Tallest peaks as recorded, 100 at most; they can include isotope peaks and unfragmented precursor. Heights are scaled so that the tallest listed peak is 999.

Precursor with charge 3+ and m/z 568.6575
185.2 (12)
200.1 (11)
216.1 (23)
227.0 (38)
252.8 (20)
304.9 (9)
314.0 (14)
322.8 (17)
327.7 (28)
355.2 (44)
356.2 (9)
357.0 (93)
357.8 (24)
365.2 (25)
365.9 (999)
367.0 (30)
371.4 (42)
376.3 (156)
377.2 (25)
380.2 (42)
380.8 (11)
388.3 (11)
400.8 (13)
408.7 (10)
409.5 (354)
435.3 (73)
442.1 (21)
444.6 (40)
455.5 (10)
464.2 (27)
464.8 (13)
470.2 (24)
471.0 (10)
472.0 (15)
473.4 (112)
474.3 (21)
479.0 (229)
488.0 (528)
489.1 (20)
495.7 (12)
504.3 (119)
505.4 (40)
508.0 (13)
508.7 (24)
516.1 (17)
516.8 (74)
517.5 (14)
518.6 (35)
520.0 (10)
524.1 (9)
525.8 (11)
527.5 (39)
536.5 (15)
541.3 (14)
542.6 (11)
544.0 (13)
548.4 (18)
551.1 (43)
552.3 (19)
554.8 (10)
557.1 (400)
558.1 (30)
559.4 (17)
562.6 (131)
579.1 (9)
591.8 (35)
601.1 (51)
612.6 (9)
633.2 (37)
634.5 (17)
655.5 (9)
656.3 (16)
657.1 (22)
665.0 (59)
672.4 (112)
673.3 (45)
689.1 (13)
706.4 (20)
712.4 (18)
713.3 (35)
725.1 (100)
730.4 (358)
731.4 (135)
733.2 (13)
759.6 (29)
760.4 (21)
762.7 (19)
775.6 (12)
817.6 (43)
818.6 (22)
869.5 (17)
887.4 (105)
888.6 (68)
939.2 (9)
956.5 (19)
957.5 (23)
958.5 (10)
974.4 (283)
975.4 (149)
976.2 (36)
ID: (tmt)-ELSISQSPEQK(tmt) - near certain
Molecular formula: C68[13C]8H128N16[15N]2O25
Share of listed intensity explained: 65%
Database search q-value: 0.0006
Protein match: Double-stranded RNA-specific adenosine deaminase (Adar, Q99MU3)
Location: 134-144
Protein's organism: Mus musculus
Order taken from the database: E1-I4, P8-E9
Fragment matches: y4^2 = 365.9 | b7^2 = 488.0 | y4 = 730.4 | y5^2 = 409.5 | b7 = 974.4 | b7-18^2 = 479.0 | y1 = 376.3 | b7 isotope = 975.4 | y4 isotope = 731.4 | parent-18^3 = 562.6 | y2 = 504.3 | y6^2 = 473.4 | b4 = 672.4 | b6 = 887.4 | y7^2 = 516.8 | b6 isotope = 888.6 | y5 = 817.6 | b5^2 = 380.2 | y2 isotope = 505.4 | y1 isotope = 377.2 | b7-17 = 957.5 | y5 isotope = 818.6 | b7-17 isotope = 958.5

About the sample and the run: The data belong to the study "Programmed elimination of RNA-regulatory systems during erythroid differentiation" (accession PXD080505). Species in the dataset: Homo sapiens and Mus musculus. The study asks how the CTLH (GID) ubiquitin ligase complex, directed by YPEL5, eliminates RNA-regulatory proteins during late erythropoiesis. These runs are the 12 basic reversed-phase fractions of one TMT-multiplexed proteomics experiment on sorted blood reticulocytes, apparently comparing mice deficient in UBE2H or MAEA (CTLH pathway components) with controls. enzyme=trypsin. MS/MS fragmentation: CID. The fragment scans are low resolution (about ±0.5 m/z).